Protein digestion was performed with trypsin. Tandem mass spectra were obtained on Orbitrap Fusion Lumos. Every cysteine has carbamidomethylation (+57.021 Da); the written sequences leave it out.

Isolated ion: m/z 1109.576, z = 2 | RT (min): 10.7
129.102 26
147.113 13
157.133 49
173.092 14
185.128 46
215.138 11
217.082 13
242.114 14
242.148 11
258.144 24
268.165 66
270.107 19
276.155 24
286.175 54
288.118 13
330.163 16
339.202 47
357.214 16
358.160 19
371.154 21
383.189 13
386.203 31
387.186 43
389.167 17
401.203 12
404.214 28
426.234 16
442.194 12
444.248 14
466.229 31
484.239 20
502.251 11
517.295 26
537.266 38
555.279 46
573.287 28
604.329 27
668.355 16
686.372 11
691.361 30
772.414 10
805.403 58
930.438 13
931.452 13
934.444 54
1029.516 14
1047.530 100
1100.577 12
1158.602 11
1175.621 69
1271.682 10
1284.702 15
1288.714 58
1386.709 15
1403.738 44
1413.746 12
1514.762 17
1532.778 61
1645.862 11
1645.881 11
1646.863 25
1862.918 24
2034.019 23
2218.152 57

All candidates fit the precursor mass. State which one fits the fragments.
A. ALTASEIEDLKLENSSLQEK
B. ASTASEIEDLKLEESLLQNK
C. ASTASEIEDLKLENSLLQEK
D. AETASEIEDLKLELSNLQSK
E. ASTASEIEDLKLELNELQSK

A fits best.

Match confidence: confident
Peaks accounted for:
| m/z | ion |
|---|---|
| 129.102 | y1-H2O |
| 147.113 | y1 |
| 157.133 | a2 |
| 173.092 | int. TA |
| 185.128 | b2 |
| 215.138 | int. LT |
| 217.082 | int. SE |
| 242.148 | int. LQ |
| 258.144 | y2-H2O |
| 268.165 | b3-H2O |
| 270.107 | int. ASE-H2O |
| 276.155 | y2 |
| 286.175 | b3 |
| 288.118 | int. ASE |
| 330.163 | int. SEI |
| 339.202 | b4-H2O |
| 357.214 | b4 |
| 358.160 | int. IED |
| 386.203 | y3-H2O |
| 387.186 | y3-NH3 |
| 389.167 | int. TASE |
| 401.203 | int. ASEI |
| 404.214 | y3 |
| 426.234 | b5-H2O |
| 444.248 | b5 |
| 517.295 | y4 |
| 555.279 | b6-H2O |
| 573.287 | b6 |
| 604.329 | y5 |
| 668.355 | b7-H2O |
| 686.372 | b7 |
| 691.361 | y6 |
| 805.403 | y7 |
| 930.438 | b9 |
| 934.444 | y8 |
| 1029.516 | y9-H2O |
| 1047.530 | y9 |
| 1100.577 | precursor-H2O²⁺ |
| 1158.602 | y10-NH3 |
| 1175.621 | y10 |
| 1271.682 | y11-NH3 |
| 1284.702 | b12 |
| 1288.714 | y11 |
| 1386.709 | y12-NH3 |
| 1403.738 | y12 |
| 1413.746 | b13 |
| 1514.762 | y13-H2O |
| 1532.778 | y13 |
| 1645.862 | y14 |
| 2034.019 | y18 |
| 2218.152 | precursor |